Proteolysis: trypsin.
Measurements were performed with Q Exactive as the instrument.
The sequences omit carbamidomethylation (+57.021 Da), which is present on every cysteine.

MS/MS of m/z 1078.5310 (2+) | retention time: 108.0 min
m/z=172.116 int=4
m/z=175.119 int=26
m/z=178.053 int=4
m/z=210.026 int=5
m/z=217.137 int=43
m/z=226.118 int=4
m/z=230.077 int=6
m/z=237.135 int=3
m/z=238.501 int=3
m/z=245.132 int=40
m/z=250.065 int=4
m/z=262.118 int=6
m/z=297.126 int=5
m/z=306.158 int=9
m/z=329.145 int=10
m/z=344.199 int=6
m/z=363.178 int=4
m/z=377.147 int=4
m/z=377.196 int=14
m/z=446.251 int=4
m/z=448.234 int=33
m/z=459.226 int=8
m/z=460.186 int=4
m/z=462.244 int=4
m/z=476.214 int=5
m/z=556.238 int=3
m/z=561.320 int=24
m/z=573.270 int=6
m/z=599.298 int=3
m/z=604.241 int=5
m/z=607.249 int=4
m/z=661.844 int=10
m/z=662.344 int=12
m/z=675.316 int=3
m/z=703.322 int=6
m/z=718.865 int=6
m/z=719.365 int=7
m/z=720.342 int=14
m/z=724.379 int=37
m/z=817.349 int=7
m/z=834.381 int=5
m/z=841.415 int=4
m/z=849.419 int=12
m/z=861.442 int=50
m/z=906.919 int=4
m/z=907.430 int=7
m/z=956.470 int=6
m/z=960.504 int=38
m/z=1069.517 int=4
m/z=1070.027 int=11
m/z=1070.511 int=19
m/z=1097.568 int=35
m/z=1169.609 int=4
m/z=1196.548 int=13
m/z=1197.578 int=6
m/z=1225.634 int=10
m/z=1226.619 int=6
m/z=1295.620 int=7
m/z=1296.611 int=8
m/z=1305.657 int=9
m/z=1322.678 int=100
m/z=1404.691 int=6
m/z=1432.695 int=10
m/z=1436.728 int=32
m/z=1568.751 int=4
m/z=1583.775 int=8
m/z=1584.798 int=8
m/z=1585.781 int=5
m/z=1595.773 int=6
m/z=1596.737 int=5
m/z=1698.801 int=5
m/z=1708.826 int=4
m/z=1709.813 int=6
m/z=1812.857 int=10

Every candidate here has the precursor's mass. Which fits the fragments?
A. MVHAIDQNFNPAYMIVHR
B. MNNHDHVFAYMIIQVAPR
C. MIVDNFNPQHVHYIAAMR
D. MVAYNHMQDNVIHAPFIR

C fits best. Matching b and y ions: 1 for A, 2 for B, 28 for C and 1 for D.

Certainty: firm, 99%
Peak annotations: y1 175.12 | a2 217.14 | internal PQ 226.12 | internal DN 230.08 | internal HV 237.14 | b2 245.13 | internal NF 262.12 | y2 306.16 | internal VDN 329.15 | b3 344.20 | internal PQH 363.18 | internal DNF 377.15 | y3 377.20 | y4 448.23 | b4 459.23 | internal PQHV 462.24 | internal VDNF 476.21 | b5-17 556.24 | y5 561.32 | b5 573.27 | y11^2+ 661.84 | y11^2+ isotope 662.34 | y12^2+ 718.87 | y12^2+ isotope 719.37 | b6 720.34 | y6 724.38 | b7-17 817.35 | b7 834.38 | y14^2+ 849.42 | y7 861.44 | y16^2+ 956.47 | y8 960.50 | precursor-18^2+ 1069.52 | precursor-17^2+ 1070.03 | y9 1097.57 | b10 1196.55 | y10 1225.63 | b11 1295.62 | y11-17 1305.66 | y11 1322.68 | a12 1404.69 | b12 1432.70 | y12 1436.73 | y13 1583.78 | b14 1708.83 | y15 1812.86